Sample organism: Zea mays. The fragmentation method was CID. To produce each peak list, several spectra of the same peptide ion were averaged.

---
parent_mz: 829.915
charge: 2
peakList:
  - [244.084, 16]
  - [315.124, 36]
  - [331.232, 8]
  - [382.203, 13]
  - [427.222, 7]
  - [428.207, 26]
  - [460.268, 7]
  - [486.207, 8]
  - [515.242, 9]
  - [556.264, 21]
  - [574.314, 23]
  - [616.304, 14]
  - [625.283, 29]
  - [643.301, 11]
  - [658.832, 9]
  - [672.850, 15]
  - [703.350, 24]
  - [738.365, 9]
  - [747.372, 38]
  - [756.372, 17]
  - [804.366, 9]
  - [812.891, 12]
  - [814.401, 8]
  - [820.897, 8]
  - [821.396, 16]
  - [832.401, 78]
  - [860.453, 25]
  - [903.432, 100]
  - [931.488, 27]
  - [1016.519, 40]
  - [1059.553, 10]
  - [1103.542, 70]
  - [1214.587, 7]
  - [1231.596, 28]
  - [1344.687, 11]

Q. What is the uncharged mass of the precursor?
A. The neutral mass is 1657.815 Da, from (m/z − 1.00728) × 2.

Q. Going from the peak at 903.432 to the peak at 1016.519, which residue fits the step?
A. Spacing 113.087 -> leucine or isoleucine (L/I), residue mass 113.084.

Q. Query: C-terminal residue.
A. Lysine, i.e. K.

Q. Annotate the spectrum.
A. 244.084: b2, 315.124: b3, 331.232: y3, 427.222: internal NALQ, 428.207: b4, 460.268: y4, 556.264: b5, 574.314: y5, 616.304: y11^2, 625.283: b6-18, 643.301: b6, 672.850: y12^2, 703.350: y6, 738.365: b7-18, 756.372: b7, 814.401: y7-18, 820.897: p-18^2, 821.396: p-17^2, 832.401: y7, 903.432: y8, 1016.519: y9, 1103.542: y10, 1214.587: y11-17, 1231.596: y11, 1344.687: y12

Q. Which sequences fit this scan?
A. ENALQSLAEENEALK
Confidence: very strong, 99%